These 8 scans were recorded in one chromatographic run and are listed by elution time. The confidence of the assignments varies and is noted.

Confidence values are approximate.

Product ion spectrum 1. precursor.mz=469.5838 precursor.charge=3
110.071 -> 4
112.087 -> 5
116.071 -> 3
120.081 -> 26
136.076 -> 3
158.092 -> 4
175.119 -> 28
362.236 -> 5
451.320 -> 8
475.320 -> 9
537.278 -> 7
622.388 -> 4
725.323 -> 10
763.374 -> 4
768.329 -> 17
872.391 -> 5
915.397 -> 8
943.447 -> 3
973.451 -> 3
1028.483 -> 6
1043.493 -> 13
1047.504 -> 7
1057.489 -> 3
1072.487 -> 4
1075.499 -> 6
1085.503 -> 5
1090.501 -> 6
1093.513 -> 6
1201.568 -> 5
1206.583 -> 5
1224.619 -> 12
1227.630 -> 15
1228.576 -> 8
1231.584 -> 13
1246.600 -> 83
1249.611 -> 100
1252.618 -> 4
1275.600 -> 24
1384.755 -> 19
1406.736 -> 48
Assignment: (+304.21)-GLFPENFTR + a sodium ion in place of a proton (+21.982 Da) (site open)
Chance of being right: 90%
Fragment assignments:
110.071 -> 4 = unassigned
112.087 -> 5 = imm. R-17
116.071 -> 3 = unassigned
120.081 -> 26 = imm. F
136.076 -> 3 = unassigned
158.092 -> 4 = y1-17
175.119 -> 28 = y1
362.236 -> 5 = b1
451.320 -> 8 = unassigned
475.320 -> 9 = b2
537.278 -> 7 = y4
622.388 -> 4 = b3
725.323 -> 10 = unassigned
763.374 -> 4 = unassigned
768.329 -> 17 = y6-17
872.391 -> 5 = unassigned
915.397 -> 8 = y7-17
943.447 -> 3 = unassigned
973.451 -> 3 = unassigned
1028.483 -> 6 = y8-17
1043.493 -> 13 = unassigned
1047.504 -> 7 = unassigned
1057.489 -> 3 = unassigned
1072.487 -> 4 = unassigned
1075.499 -> 6 = unassigned
1085.503 -> 5 = unassigned
1090.501 -> 6 = unassigned
1093.513 -> 6 = unassigned
1201.568 -> 5 = unassigned
1206.583 -> 5 = unassigned
1224.619 -> 12 = unassigned
1227.630 -> 15 = unassigned
1228.576 -> 8 = unassigned
1231.584 -> 13 = unassigned
1246.600 -> 83 = unassigned
1249.611 -> 100 = unassigned
1252.618 -> 4 = unassigned
1275.600 -> 24 = unassigned
1384.755 -> 19 = unassigned
1406.736 -> 48 = prec

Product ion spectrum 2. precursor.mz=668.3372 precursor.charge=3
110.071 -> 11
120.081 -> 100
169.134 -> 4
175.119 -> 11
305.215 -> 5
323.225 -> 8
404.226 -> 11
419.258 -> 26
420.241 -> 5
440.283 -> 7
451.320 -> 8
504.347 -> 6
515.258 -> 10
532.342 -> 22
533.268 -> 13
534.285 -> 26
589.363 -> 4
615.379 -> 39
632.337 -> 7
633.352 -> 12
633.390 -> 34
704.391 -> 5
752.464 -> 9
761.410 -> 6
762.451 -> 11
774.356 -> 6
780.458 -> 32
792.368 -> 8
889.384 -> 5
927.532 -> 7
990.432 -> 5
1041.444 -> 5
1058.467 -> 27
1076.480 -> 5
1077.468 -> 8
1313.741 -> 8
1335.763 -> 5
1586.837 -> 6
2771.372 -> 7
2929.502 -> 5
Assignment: (+304.21)-NITFFS(-18.01)TNC(+57.02)VEGTAR
Chance of being right: 80%
Also possible: (+304.21)-NITFFST(-18.01)NC(+57.02)VEGTAR (10%)
Fragment assignments, assuming the first:
110.071 -> 11 = unassigned
120.081 -> 100 = imm. F
169.134 -> 4 = unassigned
175.119 -> 11 = y1
305.215 -> 5 = whole tag
323.225 -> 8 = unassigned
404.226 -> 11 = y4
419.258 -> 26 = b1
420.241 -> 5 = unassigned
440.283 -> 7 = unassigned
451.320 -> 8 = unassigned
504.347 -> 6 = a2
515.258 -> 10 = y5-18
532.342 -> 22 = b2
533.268 -> 13 = y5
534.285 -> 26 = unassigned
589.363 -> 4 = unassigned
615.379 -> 39 = b3-18
632.337 -> 7 = y6
633.352 -> 12 = unassigned
633.390 -> 34 = b3
704.391 -> 5 = unassigned
752.464 -> 9 = a4
761.410 -> 6 = unassigned
762.451 -> 11 = b4-18
774.356 -> 6 = y7-18
780.458 -> 32 = b4
792.368 -> 8 = y7
889.384 -> 5 = y8-17
927.532 -> 7 = b5
990.432 -> 5 = y9-17
1041.444 -> 5 = unassigned
1058.467 -> 27 = y10-18
1076.480 -> 5 = y10
1077.468 -> 8 = unassigned
1313.741 -> 8 = unassigned
1335.763 -> 5 = unassigned
1586.837 -> 6 = unassigned
2771.372 -> 7 = unassigned
2929.502 -> 5 = unassigned

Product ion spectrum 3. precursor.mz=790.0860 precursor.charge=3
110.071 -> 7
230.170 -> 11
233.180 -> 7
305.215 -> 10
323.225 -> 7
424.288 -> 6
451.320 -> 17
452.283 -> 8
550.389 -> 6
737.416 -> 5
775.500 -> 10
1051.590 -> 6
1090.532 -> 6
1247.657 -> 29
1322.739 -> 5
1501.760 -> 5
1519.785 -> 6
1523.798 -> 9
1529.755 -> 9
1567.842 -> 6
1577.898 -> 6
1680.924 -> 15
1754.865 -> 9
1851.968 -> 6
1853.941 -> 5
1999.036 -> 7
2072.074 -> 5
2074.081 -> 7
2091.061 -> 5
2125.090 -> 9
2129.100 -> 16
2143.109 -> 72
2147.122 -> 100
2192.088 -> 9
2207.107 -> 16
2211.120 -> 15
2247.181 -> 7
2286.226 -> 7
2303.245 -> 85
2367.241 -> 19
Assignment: (+304.21)-FGDLSSASAIM(+15.99)GNPQVK(+304.21), carrying a sodium ion in place of a proton (+21.982 Da) at an undetermined site
Chance of being right: 40%
Also possible: another sequence or form (60%)
Fragment assignments:
110.071 -> 7 = unassigned
230.170 -> 11 = unassigned
233.180 -> 7 = unassigned
305.215 -> 10 = whole tag
323.225 -> 7 = unassigned
424.288 -> 6 = a1
451.320 -> 17 = y1
452.283 -> 8 = b1
550.389 -> 6 = y2
737.416 -> 5 = unassigned
775.500 -> 10 = y4
1051.590 -> 6 = unassigned
1090.532 -> 6 = unassigned
1247.657 -> 29 = unassigned
1322.739 -> 5 = unassigned
1501.760 -> 5 = unassigned
1519.785 -> 6 = unassigned
1523.798 -> 9 = unassigned
1529.755 -> 9 = b13-64
1567.842 -> 6 = unassigned
1577.898 -> 6 = unassigned
1680.924 -> 15 = unassigned
1754.865 -> 9 = b15-64
1851.968 -> 6 = unassigned
1853.941 -> 5 = b16-64
1999.036 -> 7 = unassigned
2072.074 -> 5 = unassigned
2074.081 -> 7 = unassigned
2091.061 -> 5 = unassigned
2125.090 -> 9 = unassigned
2129.100 -> 16 = unassigned
2143.109 -> 72 = unassigned
2147.122 -> 100 = unassigned
2192.088 -> 9 = unassigned
2207.107 -> 16 = unassigned
2211.120 -> 15 = unassigned
2247.181 -> 7 = unassigned
2286.226 -> 7 = unassigned
2303.245 -> 85 = unassigned
2367.241 -> 19 = unassigned

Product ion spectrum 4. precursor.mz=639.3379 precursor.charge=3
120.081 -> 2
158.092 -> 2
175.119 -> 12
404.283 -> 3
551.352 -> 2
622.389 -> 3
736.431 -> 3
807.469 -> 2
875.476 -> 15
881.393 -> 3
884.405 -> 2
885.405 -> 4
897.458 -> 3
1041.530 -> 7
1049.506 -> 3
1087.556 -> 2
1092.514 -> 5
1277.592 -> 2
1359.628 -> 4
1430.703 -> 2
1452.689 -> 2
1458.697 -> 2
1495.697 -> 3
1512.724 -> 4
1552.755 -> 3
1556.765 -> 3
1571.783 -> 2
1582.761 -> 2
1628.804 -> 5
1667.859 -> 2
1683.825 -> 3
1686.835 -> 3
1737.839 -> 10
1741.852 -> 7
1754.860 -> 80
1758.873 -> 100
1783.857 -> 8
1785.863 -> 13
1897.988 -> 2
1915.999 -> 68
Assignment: (+304.21)-VFANAPDSAC(+57.02)VIGLR with a sodium ion in place of a proton (+21.982 Da); the site is not settled
Chance of being right: 90%
Fragment assignments:
120.081 -> 2 = imm. F
158.092 -> 2 = y1-17
175.119 -> 12 = y1
404.283 -> 3 = b1
551.352 -> 2 = b2
622.389 -> 3 = b3
736.431 -> 3 = b4
807.469 -> 2 = b5
875.476 -> 15 = y8
881.393 -> 3 = unassigned
884.405 -> 2 = unassigned
885.405 -> 4 = unassigned
897.458 -> 3 = unassigned
1041.530 -> 7 = b7
1049.506 -> 3 = unassigned
1087.556 -> 2 = unassigned
1092.514 -> 5 = y10-17
1277.592 -> 2 = y12-17
1359.628 -> 4 = b10
1430.703 -> 2 = a11
1452.689 -> 2 = unassigned
1458.697 -> 2 = b11
1495.697 -> 3 = y14-17
1512.724 -> 4 = y14
1552.755 -> 3 = unassigned
1556.765 -> 3 = unassigned
1571.783 -> 2 = b12
1582.761 -> 2 = unassigned
1628.804 -> 5 = b13
1667.859 -> 2 = unassigned
1683.825 -> 3 = unassigned
1686.835 -> 3 = unassigned
1737.839 -> 10 = unassigned
1741.852 -> 7 = unassigned
1754.860 -> 80 = unassigned
1758.873 -> 100 = unassigned
1783.857 -> 8 = unassigned
1785.863 -> 13 = unassigned
1897.988 -> 2 = unassigned
1915.999 -> 68 = prec

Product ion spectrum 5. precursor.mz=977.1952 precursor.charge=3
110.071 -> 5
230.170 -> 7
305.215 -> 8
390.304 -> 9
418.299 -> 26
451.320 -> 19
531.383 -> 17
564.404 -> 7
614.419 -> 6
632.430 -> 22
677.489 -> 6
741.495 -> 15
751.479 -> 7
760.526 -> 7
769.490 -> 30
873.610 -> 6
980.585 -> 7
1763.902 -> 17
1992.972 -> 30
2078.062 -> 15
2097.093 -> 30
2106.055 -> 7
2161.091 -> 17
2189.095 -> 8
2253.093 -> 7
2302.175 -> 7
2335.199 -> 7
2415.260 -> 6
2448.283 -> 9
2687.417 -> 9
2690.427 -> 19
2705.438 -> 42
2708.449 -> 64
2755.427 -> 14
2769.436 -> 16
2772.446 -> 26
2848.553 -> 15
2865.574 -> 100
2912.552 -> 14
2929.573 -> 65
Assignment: (+304.21)-IITHPNFNGNTLDNDIM(+15.99)LIK(+304.21) with a sodium ion in place of a proton (+21.982 Da) (unlocalised)
Chance of being right: 90%
Fragment assignments:
110.071 -> 5 = imm. H
230.170 -> 7 = unassigned
305.215 -> 8 = whole tag
390.304 -> 9 = a1
418.299 -> 26 = b1
451.320 -> 19 = y1
531.383 -> 17 = b2
564.404 -> 7 = y2
614.419 -> 6 = b3-18
632.430 -> 22 = b3
677.489 -> 6 = y3
741.495 -> 15 = a4
751.479 -> 7 = b4-18
760.526 -> 7 = y4-64
769.490 -> 30 = b4
873.610 -> 6 = y5-64
980.585 -> 7 = b6
1763.902 -> 17 = b13
1992.972 -> 30 = b15
2078.062 -> 15 = a16
2097.093 -> 30 = y16-64
2106.055 -> 7 = b16
2161.091 -> 17 = y16
2189.095 -> 8 = b17-64
2253.093 -> 7 = b17
2302.175 -> 7 = b18-64
2335.199 -> 7 = y18-64
2415.260 -> 6 = b19-64
2448.283 -> 9 = y19-64
2687.417 -> 9 = unassigned
2690.427 -> 19 = unassigned
2705.438 -> 42 = unassigned
2708.449 -> 64 = unassigned
2755.427 -> 14 = unassigned
2769.436 -> 16 = unassigned
2772.446 -> 26 = unassigned
2848.553 -> 15 = unassigned
2865.574 -> 100 = unassigned
2912.552 -> 14 = unassigned
2929.573 -> 65 = prec

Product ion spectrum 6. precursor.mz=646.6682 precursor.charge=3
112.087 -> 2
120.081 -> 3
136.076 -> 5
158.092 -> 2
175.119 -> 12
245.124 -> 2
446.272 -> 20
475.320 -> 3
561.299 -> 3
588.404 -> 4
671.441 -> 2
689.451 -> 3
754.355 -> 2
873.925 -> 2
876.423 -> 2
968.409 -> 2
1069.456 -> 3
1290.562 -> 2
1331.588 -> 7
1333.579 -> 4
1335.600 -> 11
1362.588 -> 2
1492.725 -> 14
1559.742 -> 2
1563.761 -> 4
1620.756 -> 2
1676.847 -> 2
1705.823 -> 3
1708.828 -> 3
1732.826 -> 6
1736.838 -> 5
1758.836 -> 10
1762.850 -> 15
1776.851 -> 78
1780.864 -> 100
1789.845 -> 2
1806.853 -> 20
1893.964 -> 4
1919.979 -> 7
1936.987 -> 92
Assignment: (+304.21)-GLLTYTSWEDALSR + a sodium ion in place of a proton (+21.982 Da) (site open)
Chance of being right: 90%
Fragment assignments:
112.087 -> 2 = imm. R-17
120.081 -> 3 = unassigned
136.076 -> 5 = imm. Y
158.092 -> 2 = y1-17
175.119 -> 12 = y1
245.124 -> 2 = y2-17
446.272 -> 20 = y4
475.320 -> 3 = b2
561.299 -> 3 = y5
588.404 -> 4 = b3
671.441 -> 2 = b4-18
689.451 -> 3 = b4
754.355 -> 2 = unassigned
873.925 -> 2 = unassigned
876.423 -> 2 = unassigned
968.409 -> 2 = y8-17
1069.456 -> 3 = y9-17
1290.562 -> 2 = unassigned
1331.588 -> 7 = unassigned
1333.579 -> 4 = unassigned
1335.600 -> 11 = unassigned
1362.588 -> 2 = unassigned
1492.725 -> 14 = b10
1559.742 -> 2 = y13-17
1563.761 -> 4 = b11
1620.756 -> 2 = unassigned
1676.847 -> 2 = b12
1705.823 -> 3 = unassigned
1708.828 -> 3 = unassigned
1732.826 -> 6 = unassigned
1736.838 -> 5 = unassigned
1758.836 -> 10 = unassigned
1762.850 -> 15 = unassigned
1776.851 -> 78 = unassigned
1780.864 -> 100 = unassigned
1789.845 -> 2 = unassigned
1806.853 -> 20 = unassigned
1893.964 -> 4 = unassigned
1919.979 -> 7 = unassigned
1936.987 -> 92 = unassigned

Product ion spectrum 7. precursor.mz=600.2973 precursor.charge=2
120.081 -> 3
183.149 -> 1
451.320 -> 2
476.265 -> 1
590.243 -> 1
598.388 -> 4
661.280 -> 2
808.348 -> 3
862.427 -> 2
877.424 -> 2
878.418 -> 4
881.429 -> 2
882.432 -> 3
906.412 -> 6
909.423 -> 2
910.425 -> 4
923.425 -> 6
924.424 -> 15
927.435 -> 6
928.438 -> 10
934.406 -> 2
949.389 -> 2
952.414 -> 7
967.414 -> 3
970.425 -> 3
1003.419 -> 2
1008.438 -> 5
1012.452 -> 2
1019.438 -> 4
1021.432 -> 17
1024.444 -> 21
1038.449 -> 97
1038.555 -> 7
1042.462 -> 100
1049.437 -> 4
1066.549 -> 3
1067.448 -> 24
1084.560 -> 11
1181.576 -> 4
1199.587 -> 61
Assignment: (+304.21)-SFASLFSD, carrying a sodium ion in place of a proton (+21.982 Da) at an undetermined site
Chance of being right: 40%
Also possible: another sequence or form (60%)
Fragment assignments:
120.081 -> 3 = imm. F
183.149 -> 1 = unassigned
451.320 -> 2 = unassigned
476.265 -> 1 = unassigned
590.243 -> 1 = y5
598.388 -> 4 = unassigned
661.280 -> 2 = y6
808.348 -> 3 = y7
862.427 -> 2 = unassigned
877.424 -> 2 = unassigned
878.418 -> 4 = unassigned
881.429 -> 2 = unassigned
882.432 -> 3 = unassigned
906.412 -> 6 = unassigned
909.423 -> 2 = unassigned
910.425 -> 4 = unassigned
923.425 -> 6 = unassigned
924.424 -> 15 = unassigned
927.435 -> 6 = unassigned
928.438 -> 10 = unassigned
934.406 -> 2 = unassigned
949.389 -> 2 = unassigned
952.414 -> 7 = unassigned
967.414 -> 3 = unassigned
970.425 -> 3 = unassigned
1003.419 -> 2 = unassigned
1008.438 -> 5 = unassigned
1012.452 -> 2 = unassigned
1019.438 -> 4 = unassigned
1021.432 -> 17 = unassigned
1024.444 -> 21 = unassigned
1038.449 -> 97 = unassigned
1038.555 -> 7 = unassigned
1042.462 -> 100 = unassigned
1049.437 -> 4 = unassigned
1066.549 -> 3 = unassigned
1067.448 -> 24 = unassigned
1084.560 -> 11 = unassigned
1181.576 -> 4 = unassigned
1199.587 -> 61 = prec

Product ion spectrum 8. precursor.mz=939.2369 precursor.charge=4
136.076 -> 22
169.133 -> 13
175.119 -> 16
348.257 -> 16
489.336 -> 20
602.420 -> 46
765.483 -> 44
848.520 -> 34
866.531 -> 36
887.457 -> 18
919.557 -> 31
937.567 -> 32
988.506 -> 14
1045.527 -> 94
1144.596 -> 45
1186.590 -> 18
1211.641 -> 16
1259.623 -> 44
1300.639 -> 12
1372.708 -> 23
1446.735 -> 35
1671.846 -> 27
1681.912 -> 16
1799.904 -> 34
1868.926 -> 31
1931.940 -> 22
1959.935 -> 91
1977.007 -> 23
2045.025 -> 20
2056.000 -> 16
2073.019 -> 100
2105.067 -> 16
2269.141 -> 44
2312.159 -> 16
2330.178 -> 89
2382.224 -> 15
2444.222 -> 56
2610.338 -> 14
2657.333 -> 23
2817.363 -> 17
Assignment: unassigned

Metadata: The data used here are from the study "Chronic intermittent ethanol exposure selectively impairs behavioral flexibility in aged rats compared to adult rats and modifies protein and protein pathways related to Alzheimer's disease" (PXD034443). Organism of origin: Rattus norvegicus. Digest: trypsin. Instrument of acquisition: Q Exactive HF.